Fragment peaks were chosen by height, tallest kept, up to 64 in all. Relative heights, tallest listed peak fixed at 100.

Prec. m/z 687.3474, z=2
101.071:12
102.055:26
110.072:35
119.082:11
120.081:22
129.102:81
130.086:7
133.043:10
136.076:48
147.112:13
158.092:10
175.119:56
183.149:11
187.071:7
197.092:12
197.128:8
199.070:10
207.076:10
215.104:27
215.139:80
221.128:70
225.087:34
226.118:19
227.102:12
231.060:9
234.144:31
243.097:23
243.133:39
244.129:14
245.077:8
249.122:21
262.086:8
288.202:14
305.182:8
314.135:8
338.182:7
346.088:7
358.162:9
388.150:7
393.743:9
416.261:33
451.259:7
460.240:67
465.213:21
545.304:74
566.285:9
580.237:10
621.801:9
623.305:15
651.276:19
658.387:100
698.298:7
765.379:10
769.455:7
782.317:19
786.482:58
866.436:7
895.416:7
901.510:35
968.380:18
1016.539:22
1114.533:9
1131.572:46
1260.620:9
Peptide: LEDDDKLEQIR (confidence 99%)
PTMs: none | Formula: C57H96N16O23 | Calculated mass: 1372.6834 Da | Backbone bonds with an ion: 9 of 10 | Protein match: Tryptophan--tRNA ligase, cytoplasmic (WARS1, P23381) | Species: Homo sapiens | Observed mass: 1372.680 Da
Fragment annotation: [(175.119, "y1 +R"), (288.202, "y2 +I"), (416.261, "y3 +Q"), (545.304, "y4 +E"), (658.387, "y5 +L"), (786.482, "y6 +K"), (393.743, "y6++"), (901.510, "y7 +D"), (451.259, "y7++"), (1016.539, "y8 +D"), (1131.572, "y9 +D"), (566.285, "y9++"), (243.133, "b2 +LE"), (358.162, "b3 +D"), (158.092, "y1-NH3"), (769.455, "y6-NH3"), (1114.533, "y9-NH3"), (621.801, "y10-H2O++"), (698.298, "b6-H2O"), (215.139, "a2"), (231.060, "int DD"), (244.129, "int DK"), (245.077, "int ED"), (346.088, "int DDD"), (101.071, "immonium Q"), (102.055, "immonium E")]

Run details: Organism: Homo sapiens. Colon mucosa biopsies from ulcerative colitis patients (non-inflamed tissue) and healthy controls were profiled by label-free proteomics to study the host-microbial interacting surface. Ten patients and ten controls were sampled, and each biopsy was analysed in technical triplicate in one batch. Sample conditions: material: colon mucosa biopsy (sigmoid); clinical group: ulcerative colitis (non-inflamed tissue); method: nanoLC C18, Q Exactive Plus, positive DDA, label-free. The experiment used HCD for fragmentation.